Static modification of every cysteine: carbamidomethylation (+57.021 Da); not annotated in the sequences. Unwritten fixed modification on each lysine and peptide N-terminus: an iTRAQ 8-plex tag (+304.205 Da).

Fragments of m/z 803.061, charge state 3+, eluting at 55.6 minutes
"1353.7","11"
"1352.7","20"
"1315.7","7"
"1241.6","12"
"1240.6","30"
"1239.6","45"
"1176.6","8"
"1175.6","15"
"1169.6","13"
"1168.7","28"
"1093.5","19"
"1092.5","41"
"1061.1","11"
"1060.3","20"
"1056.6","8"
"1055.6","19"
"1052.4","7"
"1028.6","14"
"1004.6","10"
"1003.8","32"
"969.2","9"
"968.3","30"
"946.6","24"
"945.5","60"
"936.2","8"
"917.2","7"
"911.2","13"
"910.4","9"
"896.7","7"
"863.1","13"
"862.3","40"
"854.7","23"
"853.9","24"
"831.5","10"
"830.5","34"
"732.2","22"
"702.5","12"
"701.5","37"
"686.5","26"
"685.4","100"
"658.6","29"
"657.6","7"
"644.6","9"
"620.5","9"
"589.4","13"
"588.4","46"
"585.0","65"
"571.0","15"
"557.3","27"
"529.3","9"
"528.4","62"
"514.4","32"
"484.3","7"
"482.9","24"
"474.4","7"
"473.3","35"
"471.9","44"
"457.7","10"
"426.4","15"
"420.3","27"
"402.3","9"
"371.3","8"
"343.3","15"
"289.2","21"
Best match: DHQPCIIFM[+15.9949]DEIDAIGGR
Match confidence: 99%
Alternatives: none
Mods: oxidation on M9
Formula: C96[13C]7H163N28[15N]O33S2
Calculated monoisotopic mass: 2406.1615 Da
Explained intensity: 80%
Bond coverage: 14 of 17
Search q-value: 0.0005
Source protein: 26S proteasome regulatory subunit 10B (Psmc6, A6KDZ6)
Precursor neutral mass: 2406.161 Da
Stretches of unproven order: P4-C5, G16-R18
Explained peaks: 685.4 -> b3; 585.0 -> b7^2+; 528.4 -> b6^2+; 945.5 -> y9; 588.4 -> y6; 1239.6 -> y11; 471.9 -> b5^2+; 1092.5 -> y10; 862.3 -> y15^2+; 701.5 -> y7; 473.3 -> y5; 830.5 -> y8; 1003.8 -> b14^2+; 1240.6 -> y11 13C; 968.3 -> b13^2+; 658.6 -> b8^2+; 1168.7 -> b7; 557.3 -> b2; 420.3 -> b1; 686.5 -> b3 13C; 853.9 -> b11^2+; 946.6 -> y9 13C; 732.2 -> b9^2+; 289.2 -> y3; 1060.3 -> b15^2+; 1352.7 -> y12; 1055.6 -> b6; 1093.5 -> y10 13C; 343.3 -> b3^2+; 1169.6 -> b7 13C; 589.4 -> y6 13C; 702.5 -> y7 13C; 1353.7 -> y12 13C; 831.5 -> y8 13C; 402.3 -> y4; 620.5 -> y11^2+; 910.4 -> b12^2+; 1056.6 -> b6 13C; 917.2 -> y16-H2O^2+; 474.4 -> y5 13C; 1315.7 -> b8

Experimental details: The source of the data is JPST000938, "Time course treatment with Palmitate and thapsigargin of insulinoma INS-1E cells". The sample under study is from Rattus rattus. The digestion used trypsin. Precursors were fragmented using CID; instrument: LTQ Orbitrap Velos. The fragment scans are low resolution (about ±0.5 m/z).